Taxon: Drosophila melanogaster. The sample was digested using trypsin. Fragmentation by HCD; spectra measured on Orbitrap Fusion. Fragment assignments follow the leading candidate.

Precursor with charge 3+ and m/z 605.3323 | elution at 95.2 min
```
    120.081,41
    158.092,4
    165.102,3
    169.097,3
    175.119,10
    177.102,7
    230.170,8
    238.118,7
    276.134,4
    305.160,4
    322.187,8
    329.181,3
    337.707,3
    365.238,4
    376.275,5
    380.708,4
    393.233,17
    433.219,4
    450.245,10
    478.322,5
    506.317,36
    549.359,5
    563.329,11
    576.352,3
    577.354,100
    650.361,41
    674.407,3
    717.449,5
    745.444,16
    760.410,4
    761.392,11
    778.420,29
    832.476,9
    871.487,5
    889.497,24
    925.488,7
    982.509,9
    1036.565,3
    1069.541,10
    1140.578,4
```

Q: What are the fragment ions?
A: 577.354 = b3+ | 120.081 = F immonium | 650.361 = y5+ | 506.317 = b2+ | 778.420 = y6+ | 889.497 = b7+ | 393.233 = b1+ | 745.444 = b5+ | 761.392 = y6-NH3+ | 563.329 = y4+ | 1069.541 = y9+ | 450.245 = y3+ | 175.119 = y1+ | 832.476 = b6+ | 982.509 = y8+ | 322.187 = y2+ | 230.170 = tag ion | 925.488 = y7+ | 549.359 = a3+ | 717.449 = a5+ | 871.487 = b7-H2O+ | 478.322 = a2+ | 305.160 = y2-NH3+ | 365.238 = a1+ | 380.708 = y6-H2O++ | 433.219 = y3-NH3+ | 760.410 = y6-H2O+ | 158.092 = y1-NH3+ | 276.134 = internal FQ | 1140.578 = y10+ | 169.097 = internal AP | 329.181 = internal QSL | 674.407 = b4+ | 1036.565 = b8+

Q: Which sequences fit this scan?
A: (tmt)-YLAPASGFQSLQFR 0.99

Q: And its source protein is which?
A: Tryptophan 2,3-dioxygenase (v, P20351), residues 130 to 143.

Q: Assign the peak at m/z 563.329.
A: For m/z 563.329, the assignment is y4+: the last 4 residues (LQFR), charge 1+.

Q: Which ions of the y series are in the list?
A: y1, y2, y3, y4, y5, y6, y7, y8, y9 and y10.